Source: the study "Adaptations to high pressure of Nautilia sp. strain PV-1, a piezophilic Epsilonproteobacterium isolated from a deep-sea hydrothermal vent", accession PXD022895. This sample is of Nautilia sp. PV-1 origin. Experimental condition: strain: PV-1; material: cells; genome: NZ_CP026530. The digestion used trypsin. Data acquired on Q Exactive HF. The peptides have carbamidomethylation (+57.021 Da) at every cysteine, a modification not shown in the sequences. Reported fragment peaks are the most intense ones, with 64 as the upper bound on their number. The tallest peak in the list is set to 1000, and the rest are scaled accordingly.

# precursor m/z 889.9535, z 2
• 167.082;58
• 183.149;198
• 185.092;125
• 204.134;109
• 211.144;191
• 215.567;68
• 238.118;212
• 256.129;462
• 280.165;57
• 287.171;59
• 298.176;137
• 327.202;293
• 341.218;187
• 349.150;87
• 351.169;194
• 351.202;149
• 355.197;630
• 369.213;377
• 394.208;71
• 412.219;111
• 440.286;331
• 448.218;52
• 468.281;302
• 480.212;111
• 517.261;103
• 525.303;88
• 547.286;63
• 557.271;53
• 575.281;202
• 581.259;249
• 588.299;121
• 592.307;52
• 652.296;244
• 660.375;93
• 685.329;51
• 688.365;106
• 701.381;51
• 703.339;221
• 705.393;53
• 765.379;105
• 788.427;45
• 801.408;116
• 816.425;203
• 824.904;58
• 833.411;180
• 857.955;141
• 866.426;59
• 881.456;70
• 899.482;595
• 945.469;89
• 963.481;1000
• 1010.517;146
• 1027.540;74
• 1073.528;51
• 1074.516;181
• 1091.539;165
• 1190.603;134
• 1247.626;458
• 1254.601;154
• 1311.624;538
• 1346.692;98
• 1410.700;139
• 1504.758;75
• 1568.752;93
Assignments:
m/z 204.134: y2 +GK
m/z 351.169: y3 +M(+15.99)
m/z 480.212: y4 +E
m/z 581.259: y5 +T
m/z 652.296: y6 +A
m/z 765.379: y7 +L
m/z 866.426: y8 +T
m/z 963.481: y9 +P
m/z 1091.539: y10 +Q
m/z 1254.601: y11 +Y
m/z 1311.624: y12 +G
m/z 1410.700: y13 +V
m/z 1568.752: y15 +SA
m/z 833.411: y16(2+) +P
m/z 211.144: b2 +IP
m/z 298.176: b3 +S
m/z 369.213: b4 +A
m/z 468.281: b5 +V
m/z 525.303: b6 +G
m/z 688.365: b7 +Y
m/z 816.425: b8 +Q
m/z 287.171: y3-CH4SO
m/z 517.261: y5-CH4SO
m/z 588.299: y6-CH4SO
m/z 701.381: y7-CH4SO
m/z 899.482: y9-CH4SO
m/z 945.469: y9-H2O
m/z 1027.540: y10-CH4SO
m/z 1073.528: y10-H2O
m/z 1074.516: y10-NH3
m/z 1190.603: y11-CH4SO
m/z 1247.626: y12-CH4SO
m/z 1346.692: y13-CH4SO
m/z 1504.758: y15-CH4SO
m/z 801.408: y16-CH4SO(2+)
m/z 824.904: y16-NH3(2+)
m/z 280.165: b3-H2O
m/z 351.202: b4-H2O
m/z 183.149: a2
m/z 341.218: a4
m/z 440.286: a5
m/z 660.375: a7
m/z 788.427: a8
m/z 857.955: parent-CH4SO(2+)
m/z 167.082: int(PS-H2O)
m/z 185.092: int(PS)
m/z 238.118: int(PSA-H2O)
m/z 256.129: int(PSA)
m/z 349.150: int(GYQ)
m/z 355.197: int(PSAV)
m/z 412.219: int(PSAVG)
m/z 448.218: int(VGYQ)
m/z 575.281: int(PSAVGY)
Peptide: IPSAVGYQPTLATEM(+15.99)GK
Probability correct: 99%
PTMs: oxidation on M15; Elemental formula: C78H127N19O26S; Theoretical neutral mass: 1777.8920 Da; Mass error: +0.2 ppm; Explained intensity: 90%; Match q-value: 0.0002; Observed mass: 1777.892 Da